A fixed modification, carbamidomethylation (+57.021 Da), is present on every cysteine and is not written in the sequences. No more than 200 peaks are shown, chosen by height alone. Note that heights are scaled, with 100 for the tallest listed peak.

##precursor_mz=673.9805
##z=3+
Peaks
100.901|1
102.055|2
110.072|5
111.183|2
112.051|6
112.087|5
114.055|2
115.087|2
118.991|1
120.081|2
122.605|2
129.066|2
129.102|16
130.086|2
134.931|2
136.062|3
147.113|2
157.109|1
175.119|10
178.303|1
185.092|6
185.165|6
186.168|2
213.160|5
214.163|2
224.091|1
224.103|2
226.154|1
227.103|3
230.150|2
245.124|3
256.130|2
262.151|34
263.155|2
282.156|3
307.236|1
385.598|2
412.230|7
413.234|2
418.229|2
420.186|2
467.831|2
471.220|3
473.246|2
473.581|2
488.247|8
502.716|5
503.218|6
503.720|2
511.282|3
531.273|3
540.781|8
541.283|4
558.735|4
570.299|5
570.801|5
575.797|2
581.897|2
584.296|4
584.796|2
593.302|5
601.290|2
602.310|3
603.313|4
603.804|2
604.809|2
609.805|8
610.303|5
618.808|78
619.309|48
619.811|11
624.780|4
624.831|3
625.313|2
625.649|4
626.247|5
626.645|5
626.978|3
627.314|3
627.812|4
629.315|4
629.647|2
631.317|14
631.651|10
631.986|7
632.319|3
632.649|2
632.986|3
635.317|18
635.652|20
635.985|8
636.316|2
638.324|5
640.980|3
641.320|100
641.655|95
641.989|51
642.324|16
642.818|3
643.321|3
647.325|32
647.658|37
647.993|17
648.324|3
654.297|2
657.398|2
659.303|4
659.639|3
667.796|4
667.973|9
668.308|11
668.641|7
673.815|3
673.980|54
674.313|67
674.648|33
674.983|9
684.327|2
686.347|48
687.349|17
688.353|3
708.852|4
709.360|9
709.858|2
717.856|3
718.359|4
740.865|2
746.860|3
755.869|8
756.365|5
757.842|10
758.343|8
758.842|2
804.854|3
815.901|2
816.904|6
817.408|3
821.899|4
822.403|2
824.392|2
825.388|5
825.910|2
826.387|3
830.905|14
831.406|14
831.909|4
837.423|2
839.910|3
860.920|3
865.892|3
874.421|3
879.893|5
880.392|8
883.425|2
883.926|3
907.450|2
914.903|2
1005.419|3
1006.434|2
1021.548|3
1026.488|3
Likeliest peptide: [Acetyl]-AAARPEAQSRSS[Phospho]PTPESR [0.95]
PTMs: acetylation on the N-terminus and phosphorylation on S12; Precursor error: +1.3 ppm; Backbone bonds with an ion: 13 of 17; Protein match: Zinc finger protein 784 (ZNF784, Q8NCA9); Location: 2-19; Protein's organism: Homo sapiens; Precursor neutral mass: 2018.920 Da; Order taken from the database: P5-E6, S9-R10, P13-T14, P15-E16
Matched peaks: y1 (175.119), y2 (262.151), y4 (488.247), y6 (686.347), y14++ (804.854), b1 (114.055), b2 (185.092), b3 (256.130), b4 (412.230), b6 (638.324), b7 (709.360), b8 (837.423), b10++ (540.781), b11++ (584.296), b12++ (667.796), b16++ (879.893), y1-H2O (157.109), y2-NH3 (245.124), y4-NH3 (471.220), y14-H3PO4++ (755.869), b12-H3PO4++ (618.808), b14-H3PO4++ (717.856), b14-H2O++ (757.842), b16-H3PO4++ (830.905), b17-H3PO4++ (874.421), b17-NH3++ (914.903), precursor-H3PO4+++ (641.320), precursor-H2O+++ (667.973), precursor+++ (673.980), internal PE (227.103), imm. E (102.055), imm. R-NH3 (112.087), y2 13C (263.155), b4 13C (413.234), b10++ 13C (541.283), b11++ 13C (584.796), b12-H3PO4++ 13C (619.309), b12-H3PO4++ 13C2 (619.811), precursor-H3PO4+++ 13C (641.655), precursor-H3PO4+++ 13C2 (641.989), precursor-H3PO4+++ 13C3 (642.324), precursor-H2O+++ 13C (668.308), precursor-H2O+++ 13C2 (668.641), precursor+++ 13C (674.313), precursor+++ 13C2 (674.648), precursor+++ 13C3 (674.983), y6 13C (687.349), y6 13C2 (688.353), b14-H3PO4++ 13C (718.359), y14-H3PO4++ 13C (756.365), b14-H2O++ 13C (758.343), b14-H2O++ 13C2 (758.842), b16-H3PO4++ 13C (831.406), b16-H3PO4++ 13C2 (831.909), b16++ 13C (880.392)

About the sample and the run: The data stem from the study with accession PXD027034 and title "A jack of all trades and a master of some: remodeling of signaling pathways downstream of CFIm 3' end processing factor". The sample was obtained from Homo sapiens. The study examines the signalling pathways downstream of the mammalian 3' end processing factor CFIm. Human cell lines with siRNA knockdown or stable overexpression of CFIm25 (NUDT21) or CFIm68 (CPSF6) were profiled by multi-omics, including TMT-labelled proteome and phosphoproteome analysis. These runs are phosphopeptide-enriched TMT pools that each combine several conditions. Instrument = Q Exactive HF.